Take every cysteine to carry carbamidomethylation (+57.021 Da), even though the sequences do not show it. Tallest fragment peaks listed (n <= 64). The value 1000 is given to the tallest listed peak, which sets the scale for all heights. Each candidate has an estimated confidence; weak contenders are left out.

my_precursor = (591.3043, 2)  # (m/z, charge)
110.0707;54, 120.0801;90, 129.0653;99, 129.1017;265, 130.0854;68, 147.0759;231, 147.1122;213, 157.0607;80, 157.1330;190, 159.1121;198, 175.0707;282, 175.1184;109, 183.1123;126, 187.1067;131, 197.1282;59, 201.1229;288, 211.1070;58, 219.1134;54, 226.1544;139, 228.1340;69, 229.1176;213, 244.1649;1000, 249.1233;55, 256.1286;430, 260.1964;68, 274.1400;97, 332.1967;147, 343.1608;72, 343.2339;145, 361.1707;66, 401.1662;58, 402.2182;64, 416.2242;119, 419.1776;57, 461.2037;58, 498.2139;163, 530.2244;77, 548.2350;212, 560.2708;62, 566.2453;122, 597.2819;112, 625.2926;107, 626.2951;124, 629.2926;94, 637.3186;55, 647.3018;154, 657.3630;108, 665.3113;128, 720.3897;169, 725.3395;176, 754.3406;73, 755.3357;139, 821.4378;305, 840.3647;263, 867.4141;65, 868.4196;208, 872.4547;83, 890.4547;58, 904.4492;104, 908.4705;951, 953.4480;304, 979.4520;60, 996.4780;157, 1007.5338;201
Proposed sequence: SSVSTETFVPK (99%)
Molecular formula: C52H84N12O19 | Theoretical neutral mass: 1180.5976 Da | Precursor mass error: -3.0 ppm | Share of listed intensity explained: 53% | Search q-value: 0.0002 | Source protein: Required for meiotic nuclear division protein 1 homolog (RMND1, Q9NWS8) | Termini: one end was not made by the enzyme
Peak assignments: 244.1649 [y2], 908.4705 [y8], 256.1286 [b3-H2O], 821.4378 [y7], 175.0707 [b2], 129.1017 [y1-H2O], 147.0759 [a2], 147.1122 [y1], 1007.5338 [y9], 159.1121 [SV-CO internal], 720.3897 [y6], 343.2339 [y3], 226.1544 [y2-H2O], 187.1067 [SV internal], 274.1400 [b3], 120.0801 [immonium F], 157.0607 [b2-H2O], 343.1608 [b4-H2O], 130.0854 [y1-NH3], 361.1707 [b4], 402.2182 [y7-H2O++], 197.1282 [VP internal], 890.4547 [y8-H2O], 419.1776 [STET internal], 249.1233 [TF internal]

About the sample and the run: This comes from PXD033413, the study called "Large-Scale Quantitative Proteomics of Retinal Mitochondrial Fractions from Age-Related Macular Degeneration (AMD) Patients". Organism: Homo sapiens. Recorded for this sample: material: retinal pigment epithelium, organelle-enriched fraction; clinical group: early AMD (Minnesota Grading System stage 2). The protease used was trypsin. Acquisition instrument: Orbitrap Fusion Lumos.